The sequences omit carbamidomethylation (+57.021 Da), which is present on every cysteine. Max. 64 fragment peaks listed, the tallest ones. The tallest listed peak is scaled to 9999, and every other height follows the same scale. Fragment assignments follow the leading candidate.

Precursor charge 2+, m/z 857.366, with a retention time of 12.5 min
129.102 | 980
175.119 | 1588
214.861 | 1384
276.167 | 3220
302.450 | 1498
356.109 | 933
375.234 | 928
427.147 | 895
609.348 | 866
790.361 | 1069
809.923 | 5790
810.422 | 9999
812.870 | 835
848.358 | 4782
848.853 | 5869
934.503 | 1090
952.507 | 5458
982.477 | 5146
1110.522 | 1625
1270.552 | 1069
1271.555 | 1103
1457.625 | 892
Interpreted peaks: y1 +R = 175.119; y2 +T = 276.167; y3 +V = 375.234; y5 +PH = 609.348; y8 +SGG = 810.422; y10 +GD = 982.477; y11 +Q = 1110.522; y12 +C = 1270.552; b3-NH3 = 356.109; b4-NH3 = 427.147; p-H2O 2+ = 848.358; p-NH3 2+ = 848.853; y12 M+1 = 1271.555
Ranked matches: {"QEDACQGDSGGPHVTR": 0.99}
Mods: only the fixed ones
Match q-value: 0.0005
From protein: Coagulation factor X (F10, P00742)
Protein's organism: Homo sapiens
Order not fixed by the main ion series: Q1-A4, G7-D8, S9-G11, P12-H13

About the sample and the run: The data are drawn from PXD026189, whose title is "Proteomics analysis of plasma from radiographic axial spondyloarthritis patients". Sample from Homo sapiens. Plasma depleted of six abundant proteins (Hu6 affinity cartridge), short SDS-PAGE migration, single band excised, trypsin digestion, label-free LC-MS/MS on Q Exactive HF. Proteolytic enzyme: trypsin. Instrument = Q Exactive HF.